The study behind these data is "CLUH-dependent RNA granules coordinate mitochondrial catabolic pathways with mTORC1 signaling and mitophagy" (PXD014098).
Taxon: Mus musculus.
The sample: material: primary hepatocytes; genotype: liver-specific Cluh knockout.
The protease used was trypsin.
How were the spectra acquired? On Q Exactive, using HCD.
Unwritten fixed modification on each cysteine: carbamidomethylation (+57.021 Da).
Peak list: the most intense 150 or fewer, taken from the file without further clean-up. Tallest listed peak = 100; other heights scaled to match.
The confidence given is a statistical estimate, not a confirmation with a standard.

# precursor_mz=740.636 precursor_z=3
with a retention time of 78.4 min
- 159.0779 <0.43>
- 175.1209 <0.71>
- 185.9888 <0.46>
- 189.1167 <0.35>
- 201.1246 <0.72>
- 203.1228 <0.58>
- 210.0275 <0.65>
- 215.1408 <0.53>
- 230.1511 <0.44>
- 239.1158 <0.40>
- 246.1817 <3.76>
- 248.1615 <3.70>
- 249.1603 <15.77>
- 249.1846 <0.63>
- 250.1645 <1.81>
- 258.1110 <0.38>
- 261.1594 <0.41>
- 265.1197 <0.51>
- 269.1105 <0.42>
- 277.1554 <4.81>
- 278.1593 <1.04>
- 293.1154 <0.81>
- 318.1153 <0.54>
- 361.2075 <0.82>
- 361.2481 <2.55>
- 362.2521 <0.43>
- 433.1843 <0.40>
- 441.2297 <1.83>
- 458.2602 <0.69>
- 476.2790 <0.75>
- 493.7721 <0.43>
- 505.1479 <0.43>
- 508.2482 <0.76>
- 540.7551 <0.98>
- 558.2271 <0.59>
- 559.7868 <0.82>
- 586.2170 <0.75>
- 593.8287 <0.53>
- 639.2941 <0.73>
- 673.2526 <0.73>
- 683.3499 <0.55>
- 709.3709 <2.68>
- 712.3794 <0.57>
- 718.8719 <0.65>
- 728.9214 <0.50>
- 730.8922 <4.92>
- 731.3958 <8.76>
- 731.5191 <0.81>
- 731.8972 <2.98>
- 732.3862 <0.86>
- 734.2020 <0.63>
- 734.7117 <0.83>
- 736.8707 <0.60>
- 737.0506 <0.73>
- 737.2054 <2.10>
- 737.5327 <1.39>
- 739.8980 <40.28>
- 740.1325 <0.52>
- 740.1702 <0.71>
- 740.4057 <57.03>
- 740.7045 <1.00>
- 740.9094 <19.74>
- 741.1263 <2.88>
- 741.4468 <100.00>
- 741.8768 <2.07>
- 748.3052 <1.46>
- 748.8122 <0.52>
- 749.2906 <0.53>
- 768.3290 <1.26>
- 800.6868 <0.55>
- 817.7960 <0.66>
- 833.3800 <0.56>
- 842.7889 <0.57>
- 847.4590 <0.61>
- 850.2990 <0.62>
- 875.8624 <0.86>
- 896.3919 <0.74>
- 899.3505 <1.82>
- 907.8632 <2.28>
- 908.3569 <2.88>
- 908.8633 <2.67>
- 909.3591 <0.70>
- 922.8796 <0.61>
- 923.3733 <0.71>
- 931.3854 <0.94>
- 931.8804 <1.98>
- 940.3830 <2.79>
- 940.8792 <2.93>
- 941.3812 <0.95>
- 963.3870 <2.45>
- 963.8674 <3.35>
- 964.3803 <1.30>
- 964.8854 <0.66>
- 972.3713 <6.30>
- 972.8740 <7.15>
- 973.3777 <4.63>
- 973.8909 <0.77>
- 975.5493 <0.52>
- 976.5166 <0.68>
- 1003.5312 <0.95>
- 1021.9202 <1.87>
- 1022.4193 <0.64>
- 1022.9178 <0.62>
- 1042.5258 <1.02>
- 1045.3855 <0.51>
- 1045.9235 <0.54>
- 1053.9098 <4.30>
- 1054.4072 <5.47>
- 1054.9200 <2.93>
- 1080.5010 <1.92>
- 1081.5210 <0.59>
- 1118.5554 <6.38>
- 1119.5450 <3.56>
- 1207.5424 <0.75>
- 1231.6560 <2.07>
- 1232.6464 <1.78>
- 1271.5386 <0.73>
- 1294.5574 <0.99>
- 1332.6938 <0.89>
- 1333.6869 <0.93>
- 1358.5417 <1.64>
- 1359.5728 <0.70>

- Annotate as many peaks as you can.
  249.1603: a2 | 972.8740: y16++ iso1 | 972.3713: y16++ | 1054.4072: y17++ iso1 | 277.1554: b2 | 973.3777: y16++ iso2 | 1053.9098: y17++ | 246.1817: y2 | 963.8674: y16-NH3++ | 940.8792: y16-CH4SO++ iso1 | 908.3569: y15++ iso1 | 940.3830: y16-CH4SO++ | 908.8633: y15++ iso2 | 963.3870: y16-H2O++ | 907.8632: y15++ | 899.3505: y15-NH3++ | 250.1645: a2 iso1 | 1358.5417: y11 | 748.3052: y12++ | 768.3290: y6 | 278.1593: b2 iso1 | 941.3812: y16-CH4SO++ iso2 | 931.3854: b8-H2O | 875.8624: y15-CH4SO++ | 361.2075: y3 | 508.2482: y4 | 896.3919: y7 | 639.2941: y5 | 909.3591: y15++ iso3 | 318.1153: internal-EGM | 748.8122: y12++ iso1 | 1045.3855: y17-NH3++

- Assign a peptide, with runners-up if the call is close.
  IYEGMMHSSCQQEMM(ox)DVK
Certainty: probable
Runners-up: IYEGMMHSSCQQEM(ox)MDVK, unlikely

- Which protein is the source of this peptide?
  Acyl-protein thioesterase 1 (Lypla1, P97823), residues 202 to 219.